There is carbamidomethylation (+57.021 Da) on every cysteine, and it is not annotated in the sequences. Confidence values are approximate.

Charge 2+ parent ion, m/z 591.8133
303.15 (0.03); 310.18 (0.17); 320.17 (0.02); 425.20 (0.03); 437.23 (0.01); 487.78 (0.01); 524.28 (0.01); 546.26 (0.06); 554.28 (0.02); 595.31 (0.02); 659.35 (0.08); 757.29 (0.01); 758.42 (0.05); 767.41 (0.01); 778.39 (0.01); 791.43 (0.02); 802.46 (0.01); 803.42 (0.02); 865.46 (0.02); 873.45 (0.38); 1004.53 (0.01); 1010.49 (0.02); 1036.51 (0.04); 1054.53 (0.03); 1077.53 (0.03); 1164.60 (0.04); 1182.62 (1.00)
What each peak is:
b2-NH3	303.15
y2	310.18
b2	320.17
y3	425.20
b7++	437.23
y4	524.28
b4	546.26
PELVD internal	554.28
b5	659.35
b6	758.42
b7	873.45
b8	1036.51
precursor	1182.62
Proposed peptide: YRPELVDYK
Match confidence: secure
Modified residues: none
Matched intensity: 88%
Backbone bonds with an ion: 6 of 8
Stretches of unproven order: Y1-R2, P3-E4

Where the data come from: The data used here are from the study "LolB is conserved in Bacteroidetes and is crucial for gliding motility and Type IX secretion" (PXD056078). Species sampled: Flavobacterium johnsoniae. Proteins were subjected to digestion with trypsin. Acquired on timsTOF Pro.